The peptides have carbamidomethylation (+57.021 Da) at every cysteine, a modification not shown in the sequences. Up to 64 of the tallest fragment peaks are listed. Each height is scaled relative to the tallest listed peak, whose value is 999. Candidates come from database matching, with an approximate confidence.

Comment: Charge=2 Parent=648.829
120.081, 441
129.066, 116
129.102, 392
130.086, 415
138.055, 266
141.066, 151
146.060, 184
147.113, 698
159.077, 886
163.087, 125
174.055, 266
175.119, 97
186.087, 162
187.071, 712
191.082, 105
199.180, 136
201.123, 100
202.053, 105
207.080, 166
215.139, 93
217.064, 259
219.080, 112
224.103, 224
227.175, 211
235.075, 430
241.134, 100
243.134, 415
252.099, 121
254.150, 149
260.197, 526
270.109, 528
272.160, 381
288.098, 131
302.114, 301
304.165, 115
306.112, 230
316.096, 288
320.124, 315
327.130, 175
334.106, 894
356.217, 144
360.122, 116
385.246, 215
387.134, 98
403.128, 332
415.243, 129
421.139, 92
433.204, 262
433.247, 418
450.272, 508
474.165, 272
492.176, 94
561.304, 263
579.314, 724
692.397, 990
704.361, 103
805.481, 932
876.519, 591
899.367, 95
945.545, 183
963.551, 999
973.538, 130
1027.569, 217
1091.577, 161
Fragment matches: 963.551 y8; 692.397 y5; 805.481 y6; 334.106 b3; 159.077 a2; 579.314 y4; 187.071 b2; 147.113 y1; 876.519 y7; 270.109 b3-CH4SO; 260.197 y2; 450.272 y3; 235.075 int M(ox)S; 433.247 y3-NH3; 130.086 y1-NH3; 243.134 int LE; 129.102 y1-H2O; 272.160 int SAL; 403.128 b4-H2O; 320.124 int EW(kyn); 302.114 int EW(kyn)-H2O; 316.096 b3-H2O; 474.165 b5-H2O; 561.304 y4-H2O; 217.064 int M(ox)S-H2O; 306.112 a3; 385.246 int SALL; 227.175 int LL; 945.545 y8-H2O; 207.080 int M(ox)S-CO; 254.150 int SAL-H2O; 356.217 int LLE; 199.180 int LL-CO; 304.165 int W(kyn)L; 219.080 int AM(ox); 492.176 b5; 215.139 int LE-CO; 421.139 b4
Assignment: DAM(ox)SALLEW(kyn)LK (confidence 90%)
Theoretical neutral mass: 1295.6431 Da
Explained intensity: 79%
Cleavages seen: 9 of 10
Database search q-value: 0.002
Measured neutral mass: 1295.643 Da
Order not shown by the fragments: D1-A2

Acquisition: Species in the dataset: Spodoptera frugiperda and Trichoplusia ni. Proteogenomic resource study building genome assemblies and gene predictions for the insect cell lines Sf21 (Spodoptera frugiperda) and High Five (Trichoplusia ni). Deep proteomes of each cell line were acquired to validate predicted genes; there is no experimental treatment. Recorded for this sample: strain: Sf21; material: cells; extract: tryptic peptides, high pH reversed-phase prefractionated; method: MaxQuant Andromeda peak list, HCD FTMS. Protease: trypsin. Fragment peaks have been charge-reduced to 1+ wherever their charge could be determined.